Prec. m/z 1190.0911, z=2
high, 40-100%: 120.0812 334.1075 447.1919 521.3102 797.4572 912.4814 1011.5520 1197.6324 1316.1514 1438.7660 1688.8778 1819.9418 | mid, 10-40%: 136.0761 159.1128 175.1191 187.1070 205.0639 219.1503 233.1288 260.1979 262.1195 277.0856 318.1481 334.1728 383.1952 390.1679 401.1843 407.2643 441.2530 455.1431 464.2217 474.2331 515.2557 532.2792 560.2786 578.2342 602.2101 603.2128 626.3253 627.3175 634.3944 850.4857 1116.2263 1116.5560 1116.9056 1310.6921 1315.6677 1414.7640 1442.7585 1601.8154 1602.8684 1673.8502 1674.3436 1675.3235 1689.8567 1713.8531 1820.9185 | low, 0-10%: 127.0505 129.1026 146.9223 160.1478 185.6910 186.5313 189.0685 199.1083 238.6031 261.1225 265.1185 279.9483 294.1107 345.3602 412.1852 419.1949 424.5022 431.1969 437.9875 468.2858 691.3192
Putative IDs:
1. IGM[Oxidation]EIMSYQIWVDYINFLK [99%]
Modified residues: oxidation on M3; Monoisotopic mass: 2378.1691 Da
Identified fragments: 120.08 (F immonium), 129.10 (y1-H2O+), 136.08 (Y immonium), 205.06 (GM[Oxidation] internal), 260.20 (y2+), 262.12 (NF internal), 277.09 (M[Oxidation]E internal), 318.15 (b3+), 334.11 (GM[Oxidation]E internal), 383.20 (b4-CH4SO+), 390.17 (M[Oxidation]EI internal), 401.18 (WVD internal), 407.26 (y3+), 419.19 (a4+), 447.19 (b4+), 521.31 (y4+), 532.28 (a5+), 560.28 (b5+), 627.32 (b6-CH4SO+), 634.39 (y5+), 691.32 (b6+), 797.46 (y6+), 912.48 (y7+), 1011.55 (y8+), 1197.63 (y9+), 1310.69 (y10+), 1438.77 (y11+), 1601.82 (y12+), 1688.88 (y13+), 1819.94 (y14+)

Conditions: The biological material was derived from Homo sapiens. Peptides were produced with trypsin as the protease. Fragmentation was carried out by HCD.